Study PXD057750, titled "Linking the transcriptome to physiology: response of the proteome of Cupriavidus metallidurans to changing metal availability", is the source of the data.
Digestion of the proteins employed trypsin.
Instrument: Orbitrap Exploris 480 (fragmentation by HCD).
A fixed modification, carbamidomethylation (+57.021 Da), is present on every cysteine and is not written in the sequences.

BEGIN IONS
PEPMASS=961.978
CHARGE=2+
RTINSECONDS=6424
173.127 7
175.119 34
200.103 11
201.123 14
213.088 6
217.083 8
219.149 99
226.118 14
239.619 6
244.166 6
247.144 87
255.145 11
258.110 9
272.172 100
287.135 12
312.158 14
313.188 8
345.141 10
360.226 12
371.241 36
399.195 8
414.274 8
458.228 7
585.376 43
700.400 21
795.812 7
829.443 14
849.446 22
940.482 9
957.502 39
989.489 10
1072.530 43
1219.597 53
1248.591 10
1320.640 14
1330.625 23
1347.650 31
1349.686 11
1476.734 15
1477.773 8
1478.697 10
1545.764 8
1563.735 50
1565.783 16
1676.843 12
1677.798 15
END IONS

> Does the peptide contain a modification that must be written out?
Modifications to report: none.

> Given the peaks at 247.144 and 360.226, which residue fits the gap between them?
They sit 113.082 apart, and that matches leucine or isoleucine (L/I) (residue mass 113.084).

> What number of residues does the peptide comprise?
16 residues long.

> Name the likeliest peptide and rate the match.
- FVISEQFDQEDTIVPR, 99%

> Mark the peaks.
  173.127 internal-IS-CO
  175.119 y(1)
  201.123 internal-IS
  217.083 internal-SE
  219.149 a(2)
  247.144 b(2)
  255.145 y(2)-NH3
  258.110 internal-EQ
  272.172 y(2)
  345.141 internal-SEQ
  360.226 b(3)
  371.241 y(3)
  458.228 internal-ISEQ
  585.376 y(5)
  700.400 y(6)
  829.443 y(7)
  940.482 y(8)-NH3
  957.502 y(8)
  1072.530 y(9)
  1219.597 y(10)
  1330.625 y(11)-NH3
  1347.650 y(11)
  1563.735 y(13)

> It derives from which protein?
Pseudouridine synthase (Rmet_2034, Q1LLR3), residues 204 to 219.

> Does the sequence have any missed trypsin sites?
No site was missed.

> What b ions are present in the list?
b2 and b3.